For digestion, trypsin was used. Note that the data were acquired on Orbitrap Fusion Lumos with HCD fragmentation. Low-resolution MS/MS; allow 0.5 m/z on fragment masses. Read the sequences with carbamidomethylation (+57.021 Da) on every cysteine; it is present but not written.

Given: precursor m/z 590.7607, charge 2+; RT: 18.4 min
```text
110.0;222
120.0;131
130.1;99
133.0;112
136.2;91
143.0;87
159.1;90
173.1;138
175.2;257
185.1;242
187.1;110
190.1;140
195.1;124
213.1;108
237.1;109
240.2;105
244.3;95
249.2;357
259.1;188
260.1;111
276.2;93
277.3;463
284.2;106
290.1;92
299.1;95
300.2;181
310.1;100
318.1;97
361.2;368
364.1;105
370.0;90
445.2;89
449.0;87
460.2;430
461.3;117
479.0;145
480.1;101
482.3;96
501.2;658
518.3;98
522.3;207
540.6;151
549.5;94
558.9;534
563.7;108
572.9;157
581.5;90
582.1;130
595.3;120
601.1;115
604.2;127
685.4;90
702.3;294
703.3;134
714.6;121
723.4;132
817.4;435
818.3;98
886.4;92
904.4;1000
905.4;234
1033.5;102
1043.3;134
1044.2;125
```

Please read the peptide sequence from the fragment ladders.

Precursor: m/z 590.7607; charge: 2+; neutral mass: 1179.507 Da.

y fragments, read from the C-terminus, starting with one water and one proton (19.018):
y1 175.2: +156.2 = R
y2 290.1: +114.9 = D
y3 361.2: +71.1 = A
y4 460.2: +99.0 = V
y6 702.3: +242.1 = perhaps E + L/I, or K/Q + N (order unknown)
y7 817.4: +115.1 = D
y8 904.4: +87.0 = S
y9 1033.5: +129.1 = E
From the final y ion to the full peptide (MH+): 147.0 = maybe F, or M(+15.99)

b ladder as read from the N-terminus, with a proton (1.007) as the base:
b 364.1: +363.1 = a gap that this step does not resolve
b 479.0: +114.9 = D

Combined: (147.0 Da)ESD(242.1 Da)VADR. These steps give only the mass of each gap.

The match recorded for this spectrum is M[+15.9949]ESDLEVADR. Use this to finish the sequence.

M[+15.9949] weighs 147.035, for the gap of 147.0.
LE weighs 242.127, for the gap of 242.1.
Total: 1179.508 Da calculated, 1179.507 Da from the precursor.

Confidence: 0.99
Fragment ions: 904.4 (y8); 817.4 (y7); 460.2 (y4); 361.2 (y3); 249.2 (a2); 702.3 (y6); 175.2 (y1); 905.4 (y8+i); 259.1 (b2-H2O); 479.0 (b4); 703.3 (y6+i); 120.0 (a1); 461.3 (y4+i); 364.1 (b3); 1033.5 (y9); 818.3 (y7+i); 290.1 (y2); 886.4 (y8-H2O); 685.4 (y6-NH3)